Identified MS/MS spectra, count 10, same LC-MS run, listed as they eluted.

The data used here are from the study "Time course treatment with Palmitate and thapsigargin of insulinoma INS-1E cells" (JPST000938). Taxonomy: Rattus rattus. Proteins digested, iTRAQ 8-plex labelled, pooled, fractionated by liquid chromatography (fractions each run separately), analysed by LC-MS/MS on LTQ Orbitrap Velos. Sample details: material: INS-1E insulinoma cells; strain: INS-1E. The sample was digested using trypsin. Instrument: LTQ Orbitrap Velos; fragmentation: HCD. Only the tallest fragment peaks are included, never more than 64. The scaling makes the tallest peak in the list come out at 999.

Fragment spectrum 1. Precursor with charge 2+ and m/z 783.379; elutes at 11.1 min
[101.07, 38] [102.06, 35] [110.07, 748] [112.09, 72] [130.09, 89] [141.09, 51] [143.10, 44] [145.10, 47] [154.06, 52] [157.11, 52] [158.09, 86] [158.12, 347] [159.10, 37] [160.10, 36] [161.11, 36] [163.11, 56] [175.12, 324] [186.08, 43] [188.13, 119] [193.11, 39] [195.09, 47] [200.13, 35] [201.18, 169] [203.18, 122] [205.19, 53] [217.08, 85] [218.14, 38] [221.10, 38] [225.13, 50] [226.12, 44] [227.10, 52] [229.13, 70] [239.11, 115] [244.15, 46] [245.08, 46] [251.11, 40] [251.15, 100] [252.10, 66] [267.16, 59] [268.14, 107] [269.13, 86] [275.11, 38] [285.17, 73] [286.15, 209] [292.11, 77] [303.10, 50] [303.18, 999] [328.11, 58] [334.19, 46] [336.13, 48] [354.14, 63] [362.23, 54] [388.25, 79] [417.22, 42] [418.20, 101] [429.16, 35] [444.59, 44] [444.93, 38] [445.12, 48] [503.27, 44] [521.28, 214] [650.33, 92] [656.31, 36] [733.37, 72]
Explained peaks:
175.12  y1+
303.18  y2+
418.20  y3+
656.31  y5+
521.28  b2+
650.33  b3+
157.11  y1-H2O+
158.09  y1-NH3+
285.17  y2-H2O+
286.15  y2-NH3+
503.27  b2-H2O+
733.37  b4-CH4SO+
217.08  internal TD
221.10  internal HT-H2O
239.11  internal HT
245.08  internal DE
251.15  internal LH
336.13  internal HTD-H2O
354.14  internal HTD
101.07  imm. Q
102.06  imm. E
110.07  imm. H
112.09  imm. R-NH3
Ranked matches:
* [+304.2054]-TDEM[+15.9949]LHTDQR (confident, 99%)
Matched intensity: 58%
Bonds covered: 6 of 9
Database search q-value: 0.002

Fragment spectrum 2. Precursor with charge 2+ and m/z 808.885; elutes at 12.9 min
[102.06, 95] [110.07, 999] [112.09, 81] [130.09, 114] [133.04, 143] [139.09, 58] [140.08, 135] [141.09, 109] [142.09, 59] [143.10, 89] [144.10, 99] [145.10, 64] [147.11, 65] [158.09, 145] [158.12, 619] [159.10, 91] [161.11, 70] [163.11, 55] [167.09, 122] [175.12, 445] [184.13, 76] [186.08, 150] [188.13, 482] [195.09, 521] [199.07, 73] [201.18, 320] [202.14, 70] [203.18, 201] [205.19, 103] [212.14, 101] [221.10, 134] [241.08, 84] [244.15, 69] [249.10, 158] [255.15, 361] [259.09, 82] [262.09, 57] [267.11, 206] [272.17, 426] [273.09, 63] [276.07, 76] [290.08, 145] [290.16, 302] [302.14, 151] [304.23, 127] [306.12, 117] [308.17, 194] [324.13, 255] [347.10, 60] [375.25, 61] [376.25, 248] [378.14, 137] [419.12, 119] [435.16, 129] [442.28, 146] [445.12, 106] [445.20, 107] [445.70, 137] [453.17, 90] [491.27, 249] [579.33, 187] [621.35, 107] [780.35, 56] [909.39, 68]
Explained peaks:
175.12  y1+
272.17  y2+
442.28  y4+
579.33  y5+
376.25  b1+
491.27  b2+
780.35  b4+
909.39  b5+
158.09  y1-NH3+
255.15  y2-NH3+
306.12  internal EHG-H2O
308.17  internal HGI
324.13  internal EHG
419.12  internal C[+57.0215]EE
453.17  internal EEHG
102.06  imm. E
110.07  imm. H
112.09  imm. R-NH3
133.04  imm. C(cam)
Ranked matches:
* [+304.2054]-ADC[+57.0215]EEEHGIPR (confident, 99%)
Matched intensity: 41%
Bonds covered: 8 of 10
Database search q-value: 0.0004

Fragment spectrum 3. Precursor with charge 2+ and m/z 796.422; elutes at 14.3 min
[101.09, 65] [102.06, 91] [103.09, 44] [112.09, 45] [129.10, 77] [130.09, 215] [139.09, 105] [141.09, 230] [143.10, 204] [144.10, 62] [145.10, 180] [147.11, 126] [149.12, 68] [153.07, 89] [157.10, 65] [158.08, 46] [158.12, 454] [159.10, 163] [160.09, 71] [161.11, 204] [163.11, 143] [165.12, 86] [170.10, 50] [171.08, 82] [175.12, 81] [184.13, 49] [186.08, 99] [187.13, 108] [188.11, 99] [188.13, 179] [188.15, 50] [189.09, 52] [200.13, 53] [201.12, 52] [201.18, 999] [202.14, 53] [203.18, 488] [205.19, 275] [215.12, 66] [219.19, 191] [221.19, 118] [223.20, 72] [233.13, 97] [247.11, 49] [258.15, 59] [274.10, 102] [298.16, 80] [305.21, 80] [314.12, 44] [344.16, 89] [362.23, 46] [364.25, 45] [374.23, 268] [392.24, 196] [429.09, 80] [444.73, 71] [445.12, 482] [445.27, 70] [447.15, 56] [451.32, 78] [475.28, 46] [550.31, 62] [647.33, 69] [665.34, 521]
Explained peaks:
451.32  y1+
392.24  b1+
550.31  b3+
665.34  b4+
475.28  b2-H2O+
647.33  b4-H2O+
364.25  a1+
102.06  imm. E
305.21  cleaved tag
Ranked matches:
* [+304.2054]-STGDISM[+15.9949]EK[+304.2054] (fairly confident, 90%)
Matched intensity: 14%
Bonds covered: 4 of 8
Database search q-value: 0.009

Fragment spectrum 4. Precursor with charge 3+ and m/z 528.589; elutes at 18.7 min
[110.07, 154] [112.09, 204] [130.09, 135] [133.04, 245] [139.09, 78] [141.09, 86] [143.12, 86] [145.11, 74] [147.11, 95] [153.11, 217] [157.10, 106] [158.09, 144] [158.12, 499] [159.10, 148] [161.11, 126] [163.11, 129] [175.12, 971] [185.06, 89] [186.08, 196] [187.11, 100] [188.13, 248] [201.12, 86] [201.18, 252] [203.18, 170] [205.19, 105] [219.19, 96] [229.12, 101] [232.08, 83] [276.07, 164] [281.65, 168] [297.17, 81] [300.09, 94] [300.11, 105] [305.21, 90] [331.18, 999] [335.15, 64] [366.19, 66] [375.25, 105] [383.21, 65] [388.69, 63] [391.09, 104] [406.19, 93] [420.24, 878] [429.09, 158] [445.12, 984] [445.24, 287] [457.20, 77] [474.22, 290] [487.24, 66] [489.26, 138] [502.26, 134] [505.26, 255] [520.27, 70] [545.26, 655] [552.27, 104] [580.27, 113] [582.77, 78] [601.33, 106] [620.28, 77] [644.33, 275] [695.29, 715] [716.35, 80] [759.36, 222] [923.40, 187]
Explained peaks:
175.12  y1+
281.65  y4++
331.18  y5++
388.69  y6++
445.24  y7++
582.77  y9++
420.24  b1+
580.27  b2+
695.29  b3+
923.40  b5+
158.09  y1-NH3+
474.22  y3-NH3+
545.26  y4-NH3+
644.33  y5-NH3+
759.36  y6-NH3+
552.27  a2+
201.12  internal DL-CO
229.12  internal DL
232.08  internal AC[+57.0215]
276.07  internal C[+57.0215]D
487.24  internal VAC[+57.0215]R
112.09  imm. R-NH3
133.04  imm. C(cam)
305.21  cleaved tag
Ranked matches:
* [+304.2054]-DC[+57.0215]DLDVAC[+57.0215]RR (confident, 99%)
Matched intensity: 54%
Bonds covered: 7 of 9
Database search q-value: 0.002

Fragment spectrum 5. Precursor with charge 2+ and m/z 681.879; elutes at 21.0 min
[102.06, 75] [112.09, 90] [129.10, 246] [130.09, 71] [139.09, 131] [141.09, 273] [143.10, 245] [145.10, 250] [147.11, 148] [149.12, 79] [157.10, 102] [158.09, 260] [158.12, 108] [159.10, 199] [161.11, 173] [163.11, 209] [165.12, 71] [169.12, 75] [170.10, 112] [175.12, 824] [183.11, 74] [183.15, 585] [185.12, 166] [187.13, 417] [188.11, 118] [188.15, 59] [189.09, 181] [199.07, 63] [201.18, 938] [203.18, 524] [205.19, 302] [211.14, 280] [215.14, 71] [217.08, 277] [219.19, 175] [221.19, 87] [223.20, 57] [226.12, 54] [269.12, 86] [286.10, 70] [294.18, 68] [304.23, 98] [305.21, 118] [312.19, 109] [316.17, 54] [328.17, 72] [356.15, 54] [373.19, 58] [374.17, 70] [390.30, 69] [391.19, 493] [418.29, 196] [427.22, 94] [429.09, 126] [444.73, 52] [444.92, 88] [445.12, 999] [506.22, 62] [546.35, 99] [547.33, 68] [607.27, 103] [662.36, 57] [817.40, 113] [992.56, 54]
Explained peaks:
175.12  y1+
391.19  y3+
506.22  y4+
607.27  y5+
817.40  y7+
546.35  b2+
158.09  y1-NH3+
373.19  y3-H2O+
374.17  y3-NH3+
102.06  imm. E
112.09  imm. R-NH3
305.21  cleaved tag
Ranked matches:
* [+42.0106]-AK[+304.2054]PLTDSER (confident, 99%)
Matched intensity: 20%
Bonds covered: 5 of 8
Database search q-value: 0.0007

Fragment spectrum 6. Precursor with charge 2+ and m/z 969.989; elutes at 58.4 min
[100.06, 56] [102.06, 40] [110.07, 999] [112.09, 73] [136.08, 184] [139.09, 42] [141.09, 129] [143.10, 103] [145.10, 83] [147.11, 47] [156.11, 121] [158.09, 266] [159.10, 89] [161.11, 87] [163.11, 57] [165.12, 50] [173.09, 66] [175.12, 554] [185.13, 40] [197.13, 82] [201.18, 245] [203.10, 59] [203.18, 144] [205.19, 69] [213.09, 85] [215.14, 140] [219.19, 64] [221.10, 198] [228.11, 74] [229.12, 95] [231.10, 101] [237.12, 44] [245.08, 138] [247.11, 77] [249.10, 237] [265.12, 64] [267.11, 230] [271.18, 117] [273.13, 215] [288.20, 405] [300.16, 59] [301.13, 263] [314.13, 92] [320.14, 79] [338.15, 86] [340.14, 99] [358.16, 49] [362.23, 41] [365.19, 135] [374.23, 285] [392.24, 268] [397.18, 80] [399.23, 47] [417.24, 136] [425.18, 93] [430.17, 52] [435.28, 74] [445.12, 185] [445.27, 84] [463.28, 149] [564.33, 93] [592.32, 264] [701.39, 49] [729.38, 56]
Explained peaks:
175.12  y1+
288.20  y2+
417.24  y3+
392.24  b1+
463.28  b2+
592.32  b3+
729.38  b4+
158.09  y1-NH3+
271.18  y2-NH3+
399.23  y3-H2O+
445.27  b2-H2O+
435.28  a2+
564.33  a3+
701.39  a4+
173.09  internal TA
185.13  internal AL
203.10  internal TE-CO
213.09  internal TE-H2O
229.12  internal LD
231.10  internal TE
237.12  internal YT-CO
245.08  internal DE
247.11  internal YT-H2O
249.10  internal EH-H2O
265.12  internal YT
267.11  internal EH
273.13  internal HY-CO
300.16  internal ALD
301.13  internal HY
320.14  internal AEH-H2O
338.15  internal AEH
358.16  internal LDE
430.17  internal EHY
102.06  imm. E
110.07  imm. H
112.09  imm. R-NH3
136.08  imm. Y
Ranked matches:
* [+304.2054]-SAEHYTETALDEIR (confident, 99%)
Matched intensity: 67%
Bonds covered: 7 of 13
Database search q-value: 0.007

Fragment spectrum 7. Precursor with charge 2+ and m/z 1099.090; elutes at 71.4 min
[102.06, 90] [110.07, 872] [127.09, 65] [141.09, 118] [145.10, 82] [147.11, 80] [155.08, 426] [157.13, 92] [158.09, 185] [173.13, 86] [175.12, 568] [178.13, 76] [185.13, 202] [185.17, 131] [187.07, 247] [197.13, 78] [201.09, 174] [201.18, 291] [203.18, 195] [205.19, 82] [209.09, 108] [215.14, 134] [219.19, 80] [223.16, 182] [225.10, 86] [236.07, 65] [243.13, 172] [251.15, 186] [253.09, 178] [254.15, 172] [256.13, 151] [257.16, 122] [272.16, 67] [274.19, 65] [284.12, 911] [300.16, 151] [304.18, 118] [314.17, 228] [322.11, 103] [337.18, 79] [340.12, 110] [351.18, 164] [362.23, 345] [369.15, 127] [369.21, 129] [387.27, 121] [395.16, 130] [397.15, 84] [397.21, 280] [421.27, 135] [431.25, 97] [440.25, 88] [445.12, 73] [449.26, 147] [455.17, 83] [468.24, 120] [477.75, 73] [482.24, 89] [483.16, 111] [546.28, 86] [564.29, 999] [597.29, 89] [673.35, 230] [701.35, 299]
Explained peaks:
175.12  y1+
274.19  y2+
387.27  y3+
362.23  b1+
449.26  b2+
564.29  b3+
701.35  b4+
158.09  y1-NH3+
257.16  y2-NH3+
431.25  b2-H2O+
546.28  b3-H2O+
421.27  a2+
673.35  a4+
254.15  internal LAS-H2O
272.16  internal LAS
284.12  internal EPG
300.16  internal GEL
314.17  internal ELA
322.11  internal SDH-H2O
340.12  internal SDH
397.21  internal LEPG
468.24  internal PGELA
597.29  internal PGELAE
102.06  imm. E
110.07  imm. H
Ranked matches:
* [+304.2054]-GSDHLASLEPGELAELVR (fairly confident, 90%)
Matched intensity: 56%
Bonds covered: 7 of 17
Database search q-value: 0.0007

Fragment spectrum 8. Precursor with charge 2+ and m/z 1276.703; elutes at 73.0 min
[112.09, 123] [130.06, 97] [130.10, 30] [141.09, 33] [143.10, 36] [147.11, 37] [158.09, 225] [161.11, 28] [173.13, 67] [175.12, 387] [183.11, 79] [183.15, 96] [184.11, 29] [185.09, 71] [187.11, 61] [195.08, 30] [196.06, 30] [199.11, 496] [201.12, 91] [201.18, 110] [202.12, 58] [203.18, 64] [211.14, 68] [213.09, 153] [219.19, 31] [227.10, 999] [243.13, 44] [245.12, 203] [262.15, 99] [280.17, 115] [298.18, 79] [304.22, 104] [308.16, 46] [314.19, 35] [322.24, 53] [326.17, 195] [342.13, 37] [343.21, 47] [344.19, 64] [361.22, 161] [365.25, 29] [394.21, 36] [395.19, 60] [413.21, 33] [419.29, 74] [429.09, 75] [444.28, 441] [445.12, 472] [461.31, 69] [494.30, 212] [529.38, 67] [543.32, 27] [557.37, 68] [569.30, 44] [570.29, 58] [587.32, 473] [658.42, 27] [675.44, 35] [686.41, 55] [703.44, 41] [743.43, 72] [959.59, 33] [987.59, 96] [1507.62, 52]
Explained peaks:
175.12  y1+
262.15  y2+
361.22  y3+
587.32  y5+
461.31  b1+
703.44  b3+
987.59  b6+
158.09  y1-NH3+
245.12  y2-NH3+
343.21  y3-H2O+
344.19  y3-NH3+
569.30  y5-H2O+
570.29  y5-NH3+
557.37  b2-NH3+
686.41  b3-NH3+
675.44  a3+
959.59  a6+
280.17  internal PLS-H2O
298.18  internal PLS
326.17  internal LPD
342.13  internal DPE
413.21  internal PEVS
112.09  imm. R-NH3
Ranked matches:
* [+304.2054]-RLEGLNPLSLENLPDPEVSR (fairly confident, 90%)
Matched intensity: 37%
Bonds covered: 7 of 19
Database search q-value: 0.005

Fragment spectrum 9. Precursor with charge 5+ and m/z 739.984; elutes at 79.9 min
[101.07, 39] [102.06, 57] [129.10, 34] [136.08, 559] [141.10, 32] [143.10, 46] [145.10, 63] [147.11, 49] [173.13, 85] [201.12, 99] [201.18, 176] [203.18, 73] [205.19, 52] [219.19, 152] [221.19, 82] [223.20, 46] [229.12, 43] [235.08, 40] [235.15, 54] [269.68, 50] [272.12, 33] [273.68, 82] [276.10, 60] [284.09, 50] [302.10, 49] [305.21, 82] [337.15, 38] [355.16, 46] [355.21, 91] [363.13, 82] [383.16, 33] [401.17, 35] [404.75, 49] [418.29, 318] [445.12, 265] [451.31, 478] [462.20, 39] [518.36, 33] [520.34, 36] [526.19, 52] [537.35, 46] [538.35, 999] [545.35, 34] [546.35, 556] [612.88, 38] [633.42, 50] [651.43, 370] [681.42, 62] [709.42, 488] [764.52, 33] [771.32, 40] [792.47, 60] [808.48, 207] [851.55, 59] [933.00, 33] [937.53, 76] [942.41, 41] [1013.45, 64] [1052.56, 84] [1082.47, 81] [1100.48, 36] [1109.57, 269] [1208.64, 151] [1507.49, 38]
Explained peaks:
451.31  y1+
538.35  y2+
269.68  y2++
651.43  y3+
764.52  y4+
851.55  y5+
418.29  b1+
546.35  b2+
709.42  b3+
808.48  b4+
937.53  b5+
1052.56  b6+
1109.57  b7+
1208.64  b8+
520.34  y2-H2O+
633.42  y3-H2O+
518.36  a2+
681.42  a3+
173.13  internal SL-CO
201.12  internal SL
229.12  internal VE
235.08  internal SM[+15.9949]
272.12  internal DGV
276.10  internal M[+15.9949]Q
284.09  internal EDG-H2O
302.10  internal EDG
363.13  internal SM[+15.9949]Q
401.17  internal VEDG
462.20  internal SM[+15.9949]QV
526.19  internal YSM[+15.9949]Q
101.07  imm. Q
102.06  imm. E
136.08  imm. Y
305.21  cleaved tag
Ranked matches:
* [+304.2054]-LQYVEDGVYSM[+15.9949]QVASASHTESLESLLSK[+304.2054] (fairly confident, 90%)
Matched intensity: 74%
Bonds covered: 13 of 27
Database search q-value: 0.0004

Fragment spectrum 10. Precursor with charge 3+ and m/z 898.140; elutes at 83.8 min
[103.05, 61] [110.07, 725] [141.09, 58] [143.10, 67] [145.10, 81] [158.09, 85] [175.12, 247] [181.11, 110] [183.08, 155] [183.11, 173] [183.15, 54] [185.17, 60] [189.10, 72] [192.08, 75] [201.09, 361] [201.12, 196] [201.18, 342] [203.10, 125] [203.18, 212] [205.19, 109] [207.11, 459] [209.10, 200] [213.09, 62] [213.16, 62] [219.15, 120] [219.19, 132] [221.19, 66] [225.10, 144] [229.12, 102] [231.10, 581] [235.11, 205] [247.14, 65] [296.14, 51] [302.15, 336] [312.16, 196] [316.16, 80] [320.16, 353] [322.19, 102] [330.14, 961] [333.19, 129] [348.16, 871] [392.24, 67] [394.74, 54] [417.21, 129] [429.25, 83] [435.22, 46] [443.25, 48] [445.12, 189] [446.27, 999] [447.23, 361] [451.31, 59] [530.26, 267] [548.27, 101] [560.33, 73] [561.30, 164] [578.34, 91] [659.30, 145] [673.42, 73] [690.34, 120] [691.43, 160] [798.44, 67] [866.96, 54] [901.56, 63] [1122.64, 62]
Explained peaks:
175.12  y1+
333.19  y3+
446.27  y4+
561.30  y5+
690.34  y6+
1122.64  y7+
798.44  y12++
866.96  y13++
201.09  b2+
348.16  b3+
447.23  b4+
548.27  b5+
158.09  y1-NH3+
316.16  y3-NH3+
429.25  y4-NH3+
183.08  b2-H2O+
330.14  b3-H2O+
530.26  b5-H2O+
659.30  b6-H2O+
320.16  a3+
181.11  internal AH-CO
183.11  internal VT-H2O
185.17  internal VL-CO
201.12  internal VT
203.10  internal TE-CO
207.11  internal SF-CO
209.10  internal AH
213.09  internal TE-H2O
213.16  internal VL
219.15  internal FV-CO
225.10  internal HS
229.12  internal EV
231.10  internal TE
235.11  internal SF
247.14  internal FV
296.14  internal AHS
322.19  internal LAH
435.22  internal SFVT
443.25  internal TEVL
110.07  imm. H
Ranked matches:
* [+42.0106]-ASFVTEVLAHSGSLEK[+304.2054]EDLGTR (confident, 99%)
Matched intensity: 77%
Bonds covered: 12 of 21
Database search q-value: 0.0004